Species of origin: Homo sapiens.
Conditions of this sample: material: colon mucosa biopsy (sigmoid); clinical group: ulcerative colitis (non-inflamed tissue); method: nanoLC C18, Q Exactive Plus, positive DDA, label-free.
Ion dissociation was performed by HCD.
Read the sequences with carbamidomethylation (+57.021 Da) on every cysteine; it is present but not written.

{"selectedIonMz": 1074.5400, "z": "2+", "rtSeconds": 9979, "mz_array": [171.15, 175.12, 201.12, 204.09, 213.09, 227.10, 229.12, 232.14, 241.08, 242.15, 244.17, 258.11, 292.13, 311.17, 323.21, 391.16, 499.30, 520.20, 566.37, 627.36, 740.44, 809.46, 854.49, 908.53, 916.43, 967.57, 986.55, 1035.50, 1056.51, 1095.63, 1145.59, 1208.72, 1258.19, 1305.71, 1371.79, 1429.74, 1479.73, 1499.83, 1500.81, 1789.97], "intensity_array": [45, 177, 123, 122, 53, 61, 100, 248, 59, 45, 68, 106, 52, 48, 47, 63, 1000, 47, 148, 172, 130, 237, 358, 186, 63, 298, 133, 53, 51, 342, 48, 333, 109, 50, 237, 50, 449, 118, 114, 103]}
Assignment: FDQEEQYLQLNLQPAVGR, probability 99%
Modified residues: none
Molecular formula: C95H146N26O31
Calculated mass: 2147.0647 Da
Mass error: +0.3 ppm
Intensity explained: 60%
Species: Homo sapiens
Observed mass: 2147.065 Da
Assignments: 499.30 (y5) | 854.49 (y8) | 1095.63 (y10) | 1208.72 (y11) | 967.57 (y9) | 232.14 (y2) | 1371.79 (y12) | 175.12 (y1) | 627.36 (y6) | 740.44 (y7) | 1499.83 (y13) | 258.11 (int QE) | 391.16 (b3) | 292.13 (int QY) | 520.20 (b4) | 242.15 (int LQ)